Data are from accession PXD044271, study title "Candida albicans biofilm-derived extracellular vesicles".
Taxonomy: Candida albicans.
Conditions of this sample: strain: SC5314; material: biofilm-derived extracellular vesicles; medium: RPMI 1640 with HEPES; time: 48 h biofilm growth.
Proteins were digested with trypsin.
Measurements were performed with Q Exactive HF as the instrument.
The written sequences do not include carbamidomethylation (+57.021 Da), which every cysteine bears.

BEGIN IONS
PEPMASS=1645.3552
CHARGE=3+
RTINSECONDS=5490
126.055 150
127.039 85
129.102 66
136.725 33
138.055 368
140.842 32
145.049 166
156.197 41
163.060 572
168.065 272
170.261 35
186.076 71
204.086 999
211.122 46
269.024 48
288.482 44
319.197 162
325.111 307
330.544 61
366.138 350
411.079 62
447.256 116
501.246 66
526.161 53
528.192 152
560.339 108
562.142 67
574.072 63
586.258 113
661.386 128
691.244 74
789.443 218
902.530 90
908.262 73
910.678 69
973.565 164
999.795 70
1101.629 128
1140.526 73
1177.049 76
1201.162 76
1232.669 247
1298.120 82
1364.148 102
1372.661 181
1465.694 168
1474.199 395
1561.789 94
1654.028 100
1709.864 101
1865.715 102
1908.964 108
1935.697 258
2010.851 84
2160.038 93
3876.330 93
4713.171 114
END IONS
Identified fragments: 319.197 (y3), 447.256 (y4), 560.339 (y5), 661.386 (y6), 789.443 (y7), 902.530 (y8), 973.565 (y9), 1101.629 (y10), 1232.669 (y11), 1561.789 (y14), 1908.964 (y17), 586.258 (b6), 129.102 (y1-H2O), 138.055 (oxonium HexNAc fragment), 168.065 (oxonium HexNAc-2H2O), 186.076 (oxonium HexNAc-H2O), 204.086 (oxonium HexNAc), 366.138 (oxonium HexHexNAc), 528.192 (oxonium Hex2HexNAc), 1372.661 (Y0²⁺), 1474.199 (Y1²⁺)
Putative IDs:
* NSQAN[+2188.7398]ASYSLFDDVMQALQTLQTAK at M+1 - good, 90%
Molecular formula: C199H322N34O107S
Calculated mass: 4932.0521 Da
Bond coverage: 12 of 24
Protein: Glucan 1,3-beta-glucosidase BGL2 (BGL2, Q5AMT2)
Neutral mass: 4933.044 Da (M+1 peak)
Stretches of unproven order: N1-A6, S7-Y8, S9-F11, D12-V14, T23-K25